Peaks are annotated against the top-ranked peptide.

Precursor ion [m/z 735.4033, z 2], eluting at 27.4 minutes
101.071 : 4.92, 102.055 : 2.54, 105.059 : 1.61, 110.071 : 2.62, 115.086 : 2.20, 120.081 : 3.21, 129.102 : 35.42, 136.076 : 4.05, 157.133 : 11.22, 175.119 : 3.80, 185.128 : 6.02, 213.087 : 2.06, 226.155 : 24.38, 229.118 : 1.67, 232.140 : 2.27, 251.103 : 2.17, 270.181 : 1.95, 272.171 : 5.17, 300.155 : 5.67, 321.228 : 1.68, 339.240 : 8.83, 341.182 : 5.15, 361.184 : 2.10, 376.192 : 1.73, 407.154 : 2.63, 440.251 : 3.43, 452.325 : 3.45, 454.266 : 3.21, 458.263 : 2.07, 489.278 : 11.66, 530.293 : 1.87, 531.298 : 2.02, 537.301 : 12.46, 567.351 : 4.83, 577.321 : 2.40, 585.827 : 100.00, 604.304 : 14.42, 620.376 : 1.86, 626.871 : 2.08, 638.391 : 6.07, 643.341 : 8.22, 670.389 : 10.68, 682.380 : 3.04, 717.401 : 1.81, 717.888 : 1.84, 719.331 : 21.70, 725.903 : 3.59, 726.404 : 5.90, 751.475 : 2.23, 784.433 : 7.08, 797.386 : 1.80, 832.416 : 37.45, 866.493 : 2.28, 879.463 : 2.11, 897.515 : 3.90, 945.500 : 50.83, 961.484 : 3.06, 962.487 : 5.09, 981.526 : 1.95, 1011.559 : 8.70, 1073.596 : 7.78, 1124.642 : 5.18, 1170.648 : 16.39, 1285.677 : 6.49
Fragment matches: 157.133 a2 | 175.119 y1 | 185.128 b2 | 213.087 internal-DP | 226.155 internal-PK | 229.118 internal-ID | 300.155 b3 | 339.240 internal-PKL | 341.182 internal-DPK | 376.192 y3 | 452.325 internal-PKLI | 454.266 internal-IDPK | 489.278 y4 | 537.301 y9 2+ | 567.351 internal-PKLID | 585.827 y10 2+ | 604.304 y5 | 620.376 b6-H2O | 638.391 b6 | 643.341 y11 2+ | 682.380 internal-PKLIDD | 719.331 y6 | 751.475 b7 | 832.416 y7 | 866.493 b8 | 945.500 y8 | 981.526 b9 | 1073.596 y9 | 1170.648 y10 | 1285.677 y11
Candidate: AIDPKLIDDLNSR
P(correct): 0.99
PTMs: none
Elemental formula: C63H108N18O22
Matched intensity: 72%
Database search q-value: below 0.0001
Observed mass: 1468.792 Da
Residues whose order the peaks leave open: A1-I2, N11-S12

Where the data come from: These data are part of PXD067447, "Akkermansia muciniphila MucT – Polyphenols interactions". Taxonomy: Akkermansia muciniphila ATCC BAA-835. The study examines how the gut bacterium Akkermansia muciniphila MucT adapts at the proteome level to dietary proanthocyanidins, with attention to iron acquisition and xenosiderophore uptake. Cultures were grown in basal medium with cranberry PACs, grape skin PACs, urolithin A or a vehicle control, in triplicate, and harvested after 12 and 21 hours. Recorded for this sample: strain: MucT (ATCC BAA-835); material: cells; medium: basal medium; treatment: vehicle control; time: 21 h. Proteins were digested with trypsin. Acquired on Orbitrap Exploris 480 with HCD.